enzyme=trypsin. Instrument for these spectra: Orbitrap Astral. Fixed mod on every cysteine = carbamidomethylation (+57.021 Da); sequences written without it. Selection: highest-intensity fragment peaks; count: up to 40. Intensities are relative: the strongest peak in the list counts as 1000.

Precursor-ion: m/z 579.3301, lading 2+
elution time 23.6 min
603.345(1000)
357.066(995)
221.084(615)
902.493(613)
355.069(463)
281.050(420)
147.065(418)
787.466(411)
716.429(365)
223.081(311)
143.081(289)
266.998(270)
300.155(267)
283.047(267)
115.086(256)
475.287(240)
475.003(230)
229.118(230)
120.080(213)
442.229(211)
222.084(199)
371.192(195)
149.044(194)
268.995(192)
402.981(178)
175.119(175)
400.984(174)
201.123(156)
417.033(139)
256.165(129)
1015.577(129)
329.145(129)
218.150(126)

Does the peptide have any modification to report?
No, nothing to report.

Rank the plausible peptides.
1. AALDALGASGLAK 0.99

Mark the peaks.
y7 603.345, y10 902.493, y9 787.466, y8 716.429, b2 143.081, ALD internal 300.155, a2 115.086, y5 475.287, LD internal 229.118, b5 442.229, b4 371.192, y2-17 201.123, b3 256.165, y11 1015.577, y2 218.150